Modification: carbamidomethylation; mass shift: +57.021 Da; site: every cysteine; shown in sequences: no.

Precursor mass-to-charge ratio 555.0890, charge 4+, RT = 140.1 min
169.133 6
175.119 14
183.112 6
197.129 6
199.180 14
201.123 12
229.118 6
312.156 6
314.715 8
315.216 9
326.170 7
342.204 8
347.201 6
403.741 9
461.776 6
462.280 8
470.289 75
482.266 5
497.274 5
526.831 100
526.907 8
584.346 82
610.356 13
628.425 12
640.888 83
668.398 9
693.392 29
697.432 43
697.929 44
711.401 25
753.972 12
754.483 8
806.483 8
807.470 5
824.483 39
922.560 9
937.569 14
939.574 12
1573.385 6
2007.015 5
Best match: GVKPDITLLLDIPVDIALRR
Match confidence: very high, 99%
Precursor error: +0.6 ppm; Share of listed intensity explained: 89%; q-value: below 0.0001; Organism: Aquifex aeolicus; Observed mass: 2216.327 Da; Order taken from the database: G1-D5, P13-D15, I16-R19
Marked peaks: {"y9(2+)": 526.831, "y11(2+)": 640.888, "y10(2+)": 584.346, "y8(2+)": 470.289, "y12(2+) iso1": 697.929, "y12(2+)": 697.432, "b8": 824.483, "b7-18": 693.392, "b7": 711.401, "b9": 937.569, "y1": 175.119, "b6": 610.356, "y8": 939.574, "y13(2+)": 753.972, "y5": 628.425, "internal DI-28": 201.123, "b8-18(2+)": 403.741, "y5(2+)": 314.715, "b8-18": 806.483, "internal LLD": 342.204, "internal PDI": 326.170, "b7-18(2+)": 347.201, "internal DI": 229.118, "b4-17(2+)": 183.112, "internal PV-28": 169.133, "y8-17(2+)": 461.776, "internal PVD": 312.156, "internal PV": 197.129, "b5": 497.274}

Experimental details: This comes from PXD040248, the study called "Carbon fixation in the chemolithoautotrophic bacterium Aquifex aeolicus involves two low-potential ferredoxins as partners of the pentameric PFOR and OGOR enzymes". The origin of the sample is Aquifex aeolicus. Protein cleavage by trypsin. Instrument used: Q Exactive. Fragmentation used: HCD.